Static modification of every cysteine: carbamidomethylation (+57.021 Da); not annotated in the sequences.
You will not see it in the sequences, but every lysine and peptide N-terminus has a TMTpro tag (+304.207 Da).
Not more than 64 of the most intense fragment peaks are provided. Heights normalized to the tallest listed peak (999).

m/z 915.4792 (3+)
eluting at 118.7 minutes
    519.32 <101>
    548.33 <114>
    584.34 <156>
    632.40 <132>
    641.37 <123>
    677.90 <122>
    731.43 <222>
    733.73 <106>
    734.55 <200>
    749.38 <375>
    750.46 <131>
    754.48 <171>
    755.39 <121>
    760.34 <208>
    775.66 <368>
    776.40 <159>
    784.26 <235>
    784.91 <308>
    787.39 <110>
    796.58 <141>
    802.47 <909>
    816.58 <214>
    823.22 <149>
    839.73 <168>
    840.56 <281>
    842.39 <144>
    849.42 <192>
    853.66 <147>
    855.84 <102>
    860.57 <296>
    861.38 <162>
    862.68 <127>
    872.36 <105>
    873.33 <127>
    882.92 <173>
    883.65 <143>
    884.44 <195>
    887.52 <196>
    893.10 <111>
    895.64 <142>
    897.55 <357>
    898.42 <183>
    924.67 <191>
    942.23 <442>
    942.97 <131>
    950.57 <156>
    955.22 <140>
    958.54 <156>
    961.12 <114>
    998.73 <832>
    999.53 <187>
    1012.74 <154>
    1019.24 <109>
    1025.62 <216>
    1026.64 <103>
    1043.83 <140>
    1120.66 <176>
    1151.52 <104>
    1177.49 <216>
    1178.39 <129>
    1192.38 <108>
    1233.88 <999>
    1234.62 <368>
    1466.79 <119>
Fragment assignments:
749.38: y6
862.68: y7 +L
1466.79: b10
733.73: b10^2+
784.26: b11^2+ +T
942.23: b14^2+ +EEG
998.73: b15^2+ +L
1120.66: b17^2+ +PF
1233.88: b19^2+ +LI
731.43: y6-H2O
775.66: b11-H2O^2+
519.32: a2
1177.49: y10 or b18^2+
750.46: y6 13C
Matches:
1. EITFENGEELTEEGLPFLILF 90%
Mods: only the fixed ones | Chemical formula: C122[13C]7H195N23[15N]2O40 | Calculated monoisotopic mass: 2743.4169 Da | Matched intensity: 33% | Cleavages seen: 6 of 20 | Protein: Endoplasmic reticulum resident protein 44 (ERP44, Q9BS26) | Precursor neutral mass: 2743.416 Da | Cleavage: one end was not made by the enzyme | Order taken from the database: E1-L10, E12-G14, P16-F17, L20-F21

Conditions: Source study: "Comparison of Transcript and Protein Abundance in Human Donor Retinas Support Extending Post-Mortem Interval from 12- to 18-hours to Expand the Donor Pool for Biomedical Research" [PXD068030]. Biological source: Homo sapiens. Conditions of this sample: material: retina (macular punch inferior to fovea); mixed in multiplex: post-mortem interval 12 h and 18 h, 7 donors; fraction: high pH fraction 26% acetonitrile. Peptides were produced with trypsin as the protease. Measured on Orbitrap Eclipse (CID). Low-resolution MS/MS; allow 0.5 m/z on fragment masses.